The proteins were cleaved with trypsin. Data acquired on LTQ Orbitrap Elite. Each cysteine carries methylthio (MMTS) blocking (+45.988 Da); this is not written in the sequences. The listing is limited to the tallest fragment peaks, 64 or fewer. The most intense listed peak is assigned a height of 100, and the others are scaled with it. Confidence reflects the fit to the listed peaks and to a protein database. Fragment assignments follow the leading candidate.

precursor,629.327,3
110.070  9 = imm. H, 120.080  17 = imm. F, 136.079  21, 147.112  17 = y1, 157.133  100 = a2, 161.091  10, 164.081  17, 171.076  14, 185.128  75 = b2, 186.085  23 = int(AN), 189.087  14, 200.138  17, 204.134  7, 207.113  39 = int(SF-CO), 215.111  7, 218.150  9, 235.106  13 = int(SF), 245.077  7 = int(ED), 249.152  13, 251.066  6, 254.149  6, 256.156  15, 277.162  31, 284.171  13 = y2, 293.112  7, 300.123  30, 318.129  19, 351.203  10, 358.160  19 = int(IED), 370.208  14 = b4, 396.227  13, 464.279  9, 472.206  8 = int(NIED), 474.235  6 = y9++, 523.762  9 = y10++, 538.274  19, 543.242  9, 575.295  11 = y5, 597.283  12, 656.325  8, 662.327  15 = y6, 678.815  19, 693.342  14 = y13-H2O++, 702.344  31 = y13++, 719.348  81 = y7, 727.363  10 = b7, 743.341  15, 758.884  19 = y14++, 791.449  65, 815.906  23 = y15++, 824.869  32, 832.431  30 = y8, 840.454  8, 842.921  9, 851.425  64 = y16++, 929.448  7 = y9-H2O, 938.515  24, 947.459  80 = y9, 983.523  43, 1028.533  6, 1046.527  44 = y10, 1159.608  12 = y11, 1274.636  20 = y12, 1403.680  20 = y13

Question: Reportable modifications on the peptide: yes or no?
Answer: None.

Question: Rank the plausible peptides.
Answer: ALANIEDLVDLGSGSFHK
Confidence: secure

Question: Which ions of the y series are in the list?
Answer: y1, y2, y5, y6, y7, y8, y9, y10, y11, y12, y13, y14, y15 and y16.

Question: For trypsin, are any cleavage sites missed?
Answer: No missed cleavages.